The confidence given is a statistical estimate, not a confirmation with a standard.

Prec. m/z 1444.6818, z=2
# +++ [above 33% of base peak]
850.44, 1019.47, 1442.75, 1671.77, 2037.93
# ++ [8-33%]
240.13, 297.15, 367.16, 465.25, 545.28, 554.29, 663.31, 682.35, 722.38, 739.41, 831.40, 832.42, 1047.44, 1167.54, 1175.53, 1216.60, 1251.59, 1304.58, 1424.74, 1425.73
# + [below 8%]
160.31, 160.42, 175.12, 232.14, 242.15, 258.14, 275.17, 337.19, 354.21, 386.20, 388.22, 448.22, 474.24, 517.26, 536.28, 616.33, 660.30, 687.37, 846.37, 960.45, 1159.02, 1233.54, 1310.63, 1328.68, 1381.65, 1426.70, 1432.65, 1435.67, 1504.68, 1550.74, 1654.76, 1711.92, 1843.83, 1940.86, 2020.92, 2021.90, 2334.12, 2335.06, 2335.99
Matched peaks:
- 175.12: y1
- 232.14: y2
- 240.13: b3-H2O
- 242.15: internal LQ
- 258.14: b3
- 297.15: internal QPA
- 337.19: internal PAPA
- 367.16: internal PPGD
- 386.20: b4
- 465.25: b5-H2O
- 474.24: y6
- 536.28: b6-H2O
- 545.28: y7
- 554.29: b6
- 660.30: y8
- 722.38: b8
- 832.42: b9-H2O
- 846.37: y10
- 850.44: b9
- 1019.47: y23^2
- 1047.44: y12
- 1159.02: y26-NH3^2
- 1167.54: y26^2
- 1216.60: b13
- 1233.54: y14
- 1251.59: y28^2
- 1304.58: y15
- 1432.65: y16
- 1435.67: prec-NH3^2
- 1654.76: y19-NH3
- 1671.77: y19
- 1843.83: y21
- 1940.86: y22
- 2020.92: y23-NH3
- 2037.93: y23
Candidate: GSLQPAPAQPPGDPAAQASVSNGEDAGGGAGR with an M+1 precursor [very likely, 90%]
Modified residues: none
Elemental formula: C118H187N39O46
Calculated mass: 2886.3492 Da
Explained intensity: 64%
Observed mass: 2887.349 Da (M+1 peak)
Order not fixed by the main ion series: G1-L3, P5-A6, P7-A8, G12-D13, P14-A16, S19-V20, S21-N22, G23-E24, G27-A30

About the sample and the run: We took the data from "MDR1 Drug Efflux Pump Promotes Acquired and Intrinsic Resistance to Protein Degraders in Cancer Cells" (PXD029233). The sample was obtained from Homo sapiens. Recorded for this sample: strain: SUM159; material: cancer cells; resistance: MZ1-resistant; extract: total proteome. Protease: trypsin. The fragmentation method was HCD.